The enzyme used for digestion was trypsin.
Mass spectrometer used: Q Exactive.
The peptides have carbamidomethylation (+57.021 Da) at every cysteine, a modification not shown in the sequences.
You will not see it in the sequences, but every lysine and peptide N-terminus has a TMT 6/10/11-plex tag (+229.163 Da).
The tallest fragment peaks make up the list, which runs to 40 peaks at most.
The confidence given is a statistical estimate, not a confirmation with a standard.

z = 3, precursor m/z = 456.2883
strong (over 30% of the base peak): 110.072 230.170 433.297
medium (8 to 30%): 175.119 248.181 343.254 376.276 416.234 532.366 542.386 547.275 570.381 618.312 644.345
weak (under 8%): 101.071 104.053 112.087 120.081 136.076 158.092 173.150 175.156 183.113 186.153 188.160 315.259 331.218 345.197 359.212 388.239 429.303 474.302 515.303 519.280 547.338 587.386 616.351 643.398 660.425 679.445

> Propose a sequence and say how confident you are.
INLHQVGK
Confidence: very strong
Next best: none

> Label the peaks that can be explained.
110.072 [imm H] | 230.170 [intact tag] | 433.297 [y2] | 570.381 [b3] | 542.386 [a3] | 376.276 [y1] | 343.254 [b1] | 532.366 [y3] | 315.259 [a1] | 429.303 [a2] | 101.071 [imm Q] | 643.398 [y4-NH3] | 660.425 [y4]
Looks chimeric with: EVGEHLVSIR, 3+, precursor 456.60. Ions: 175.119 [y1] | 474.302 [y4] | 515.303 [b3] | 587.386 [y5] | 644.345 [b4]